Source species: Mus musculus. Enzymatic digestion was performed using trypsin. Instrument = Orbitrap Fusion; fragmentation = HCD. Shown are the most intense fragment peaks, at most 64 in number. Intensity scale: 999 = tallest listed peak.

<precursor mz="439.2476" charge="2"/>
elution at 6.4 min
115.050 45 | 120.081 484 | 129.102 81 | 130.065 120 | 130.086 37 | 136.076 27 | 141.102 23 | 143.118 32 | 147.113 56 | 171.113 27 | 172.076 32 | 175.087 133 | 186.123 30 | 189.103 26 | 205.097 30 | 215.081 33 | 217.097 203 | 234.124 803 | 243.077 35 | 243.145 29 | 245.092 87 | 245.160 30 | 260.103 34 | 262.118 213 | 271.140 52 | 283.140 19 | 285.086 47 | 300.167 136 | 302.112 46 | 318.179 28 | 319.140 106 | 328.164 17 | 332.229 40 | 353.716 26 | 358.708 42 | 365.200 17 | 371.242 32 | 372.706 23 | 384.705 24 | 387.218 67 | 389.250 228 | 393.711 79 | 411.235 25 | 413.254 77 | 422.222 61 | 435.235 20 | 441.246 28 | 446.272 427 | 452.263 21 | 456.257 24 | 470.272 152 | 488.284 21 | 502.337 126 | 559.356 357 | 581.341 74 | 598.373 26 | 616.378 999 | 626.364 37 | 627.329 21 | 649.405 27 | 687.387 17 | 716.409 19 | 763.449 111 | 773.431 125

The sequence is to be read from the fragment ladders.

The neutral mass is 876.481 Da for the 2+ precursor at m/z 439.2476.

y ladder, starting at 19.018 for water plus a proton, read from the C-terminus:
y1 147.113: +128.095 = K
y(n) 389.250: +242.137 = possibly E + L/I, or K + N
y(n) 446.272: +57.022 = G
y(n) 559.356: +113.084 = L/I
y(n) 616.378: +57.022 = G
y(n) 763.449: +147.071 = F
Difference between MH+ and the last y ion: 114.04 = N

The b ions, taken from the N-terminus, build up from a proton (1.007):
b2 262.118: +261.111 = possibly F + N
b3 319.140: +57.022 = G

Partial sequence: NFGLG<242.137>K. Any L could be I.

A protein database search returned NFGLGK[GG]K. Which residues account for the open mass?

K[GG] accounts for the 242.137 gap (calc. 242.138).
Calculated mass 876.482 Da; observed 876.481 Da.

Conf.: almost certain
Ions assigned: {"imm. F": 120.081, "y1-H2O": 129.102, "y1-NH3": 130.086, "internal GL-CO": 143.118, "y1": 147.113, "internal GL": 171.113, "internal FG": 205.097, "a2": 234.124, "b2-NH3": 245.092, "b2": 262.118, "internal GK[GG]": 300.167, "b3-NH3": 302.112, "internal FGL": 318.179, "b3": 319.140, "y2-H2O": 371.242, "y2": 389.250, "y3": 446.272, "internal GLGK[GG]": 470.272, "y4": 559.356, "y5": 616.378, "y6": 763.449}